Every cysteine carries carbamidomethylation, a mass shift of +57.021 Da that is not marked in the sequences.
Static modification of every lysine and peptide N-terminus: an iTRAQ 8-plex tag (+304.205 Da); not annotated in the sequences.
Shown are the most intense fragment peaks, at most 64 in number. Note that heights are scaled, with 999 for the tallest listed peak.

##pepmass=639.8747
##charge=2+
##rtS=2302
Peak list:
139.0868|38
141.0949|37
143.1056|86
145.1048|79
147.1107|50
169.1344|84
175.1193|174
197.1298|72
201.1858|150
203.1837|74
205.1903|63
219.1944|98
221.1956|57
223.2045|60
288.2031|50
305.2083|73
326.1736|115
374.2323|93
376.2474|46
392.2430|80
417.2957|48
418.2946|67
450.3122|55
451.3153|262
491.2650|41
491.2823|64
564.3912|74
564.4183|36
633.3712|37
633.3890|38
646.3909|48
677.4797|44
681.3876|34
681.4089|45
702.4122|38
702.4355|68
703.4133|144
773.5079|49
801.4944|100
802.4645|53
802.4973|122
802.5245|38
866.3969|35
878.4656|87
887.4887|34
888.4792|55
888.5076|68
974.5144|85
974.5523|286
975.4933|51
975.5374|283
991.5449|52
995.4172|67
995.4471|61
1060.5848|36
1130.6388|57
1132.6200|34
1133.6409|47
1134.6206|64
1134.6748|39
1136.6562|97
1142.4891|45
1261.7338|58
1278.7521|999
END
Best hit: SQLMNLIR
Confidence: 0.90
Modified residues: only the fixed ones; Molecular formula: C48[13C]7H99N16[15N]O15S; Precursor mass error: -6.6 ppm; Share of listed intensity explained: 27%; Bonds covered: 5 of 7; Source protein: Immediate early response 3-interacting protein 1 (A0ABI7XMN5); Position in protein: 95-102; Taxon: Felis catus; Observed mass: 1277.735 Da; Order not fixed by the main ion series: Q2-L3, M4-N5
Annotation:
1278.75 p
175.12 y1
878.47 b5
974.51 b6-NH3
392.24 b1
991.54 b6
288.20 y2
633.39 b3

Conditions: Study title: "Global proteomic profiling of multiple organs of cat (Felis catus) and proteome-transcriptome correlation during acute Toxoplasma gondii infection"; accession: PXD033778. The sample was obtained from Felis catus. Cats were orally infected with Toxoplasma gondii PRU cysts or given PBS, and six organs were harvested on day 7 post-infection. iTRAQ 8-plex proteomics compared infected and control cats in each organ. Experimental condition: time: 7 days post-infection. Protease used: trypsin. Recorded on TripleTOF 5600.